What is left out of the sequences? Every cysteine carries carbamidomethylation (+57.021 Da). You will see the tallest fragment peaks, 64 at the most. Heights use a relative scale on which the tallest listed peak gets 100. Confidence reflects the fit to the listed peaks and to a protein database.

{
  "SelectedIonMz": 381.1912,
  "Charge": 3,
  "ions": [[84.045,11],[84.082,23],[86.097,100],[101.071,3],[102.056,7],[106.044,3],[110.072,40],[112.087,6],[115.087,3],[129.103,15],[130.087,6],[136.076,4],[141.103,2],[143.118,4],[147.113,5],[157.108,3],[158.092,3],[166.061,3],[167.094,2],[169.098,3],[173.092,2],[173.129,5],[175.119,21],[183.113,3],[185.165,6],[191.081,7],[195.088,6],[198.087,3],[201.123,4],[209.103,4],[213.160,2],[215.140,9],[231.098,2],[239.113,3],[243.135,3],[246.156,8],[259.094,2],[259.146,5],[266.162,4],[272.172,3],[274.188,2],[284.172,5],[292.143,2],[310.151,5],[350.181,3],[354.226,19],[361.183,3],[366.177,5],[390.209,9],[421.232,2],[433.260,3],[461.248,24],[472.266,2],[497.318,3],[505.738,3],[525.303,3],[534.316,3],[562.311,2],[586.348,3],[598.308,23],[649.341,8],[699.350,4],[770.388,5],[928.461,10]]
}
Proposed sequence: IEEATHAGSAR
Reliability: 99%
PTMs: none
Calculated monoisotopic mass: 1140.5523 Da
Precursor error: -0.5 ppm
Bond coverage: 8 of 10
Source protein: Propionyl-CoA carboxylase beta chain 5 (accD2, A0ABY3Z0A5)
Protein positions: 22-32
Organism: Streptomyces rimosus
Order not shown by the fragments: I1-E2, G8-S9
Identified fragments:
84.045  immonium E-H2O
86.097  immonium L/I
102.056  immonium E
110.072  immonium H
112.087  immonium R-NH3
157.108  y(1)-H2O
158.092  y(1)-NH3
173.092  internal AT
175.119  y(1)
209.103  internal HA
215.140  a(2)
231.098  internal EE-CO
239.113  internal TH
243.135  b(2)
246.156  y(2)
259.094  internal EE
292.143  internal ATH-H2O
310.151  internal ATH
350.181  y(7)++
390.209  y(4)
461.248  y(5)
505.738  y(10)-H2O++
598.308  y(6)
699.350  y(7)
770.388  y(8)

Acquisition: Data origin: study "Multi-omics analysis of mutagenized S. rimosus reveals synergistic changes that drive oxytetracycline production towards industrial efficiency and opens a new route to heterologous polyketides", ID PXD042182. The sample analysed here came from Streptomyces rimosus subsp. rimosus. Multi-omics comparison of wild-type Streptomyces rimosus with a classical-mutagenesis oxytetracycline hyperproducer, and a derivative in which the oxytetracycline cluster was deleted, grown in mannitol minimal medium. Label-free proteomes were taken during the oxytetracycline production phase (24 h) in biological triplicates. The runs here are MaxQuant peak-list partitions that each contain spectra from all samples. Recorded for this sample: material: cells. Proteins were proteolysed with trypsin. Mass spectrometer: Q Exactive HF. Charge deconvolution was applied to those fragments whose charge was readable.